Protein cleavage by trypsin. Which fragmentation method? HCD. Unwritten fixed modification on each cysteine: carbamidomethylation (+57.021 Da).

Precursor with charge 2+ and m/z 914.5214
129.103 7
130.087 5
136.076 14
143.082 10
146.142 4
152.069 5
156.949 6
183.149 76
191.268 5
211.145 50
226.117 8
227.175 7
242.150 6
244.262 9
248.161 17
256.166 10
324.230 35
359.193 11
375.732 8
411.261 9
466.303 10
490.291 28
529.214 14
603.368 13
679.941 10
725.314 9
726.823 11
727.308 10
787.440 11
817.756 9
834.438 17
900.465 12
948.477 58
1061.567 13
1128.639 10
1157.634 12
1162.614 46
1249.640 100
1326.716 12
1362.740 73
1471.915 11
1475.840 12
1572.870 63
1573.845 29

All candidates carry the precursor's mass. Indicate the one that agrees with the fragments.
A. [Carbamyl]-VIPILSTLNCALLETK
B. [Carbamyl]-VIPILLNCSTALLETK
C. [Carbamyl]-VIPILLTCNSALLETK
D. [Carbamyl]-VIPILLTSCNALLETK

A, namely [Carbamyl]-VIPILSTLNCALLETK.

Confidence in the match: very high
Fragment annotation: y(2)+ (248.161), y(4)+ (490.291), y(5)+ (603.368), y(7)+ (834.438), y(8)+ (948.477), y(9)+ (1061.567), y(10)+ (1162.614), y(11)+ (1249.640), y(12)+ (1362.740), y(14)+ (1572.870), b(1)+ (143.082), b(2)+ (256.166), b(4)+ (466.303), y(1)-H2O+ (129.103), y(1)-NH3+ (130.087), y(3)-H2O+ (359.193), internal IP-CO (183.149), internal IP (211.145), internal IL (227.175), internal IPI (324.230), internal PILS (411.261)